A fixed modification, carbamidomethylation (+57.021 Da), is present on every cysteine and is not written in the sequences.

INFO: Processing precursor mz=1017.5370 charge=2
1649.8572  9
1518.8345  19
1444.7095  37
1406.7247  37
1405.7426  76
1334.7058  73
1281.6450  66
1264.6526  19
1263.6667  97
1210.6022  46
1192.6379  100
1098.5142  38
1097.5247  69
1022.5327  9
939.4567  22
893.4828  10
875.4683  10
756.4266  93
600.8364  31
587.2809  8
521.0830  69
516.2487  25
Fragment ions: 756.4266 is y7, 893.4828 is y8 +H, 1022.5327 is y9 +E, 1192.6379 is y11 +GL, 1263.6667 is y12 +A, 1334.7058 is y13 +A, 1405.7426 is y14 +A, 1518.8345 is y15 +L, 1649.8572 is y16 +M, 516.2487 is b5, 875.4683 is y8-H2O
Likeliest peptide: ALAEMLAAAGLEHPAQLEAK (probable)
Elemental formula: C89H148N24O28S; Monoisotopic mass: 2033.0616 Da; Mass error: -1.0 ppm; Precursor neutral mass: 2033.059 Da; Order not shown by the fragments: A1-E4, G10-L11, P14-K20

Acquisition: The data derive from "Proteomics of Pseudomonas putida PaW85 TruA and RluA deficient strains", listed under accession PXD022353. Taxonomy: Pseudomonas putida KT2440. Conditions of this sample: strain: PaW85 (KT2440 isogenic); material: whole cells; genotype: truA deletion; medium: M9 glucose + casamino acids; time: mid-log phase. The proteins were cleaved with trypsin. Instrument for these spectra: LTQ Orbitrap XL.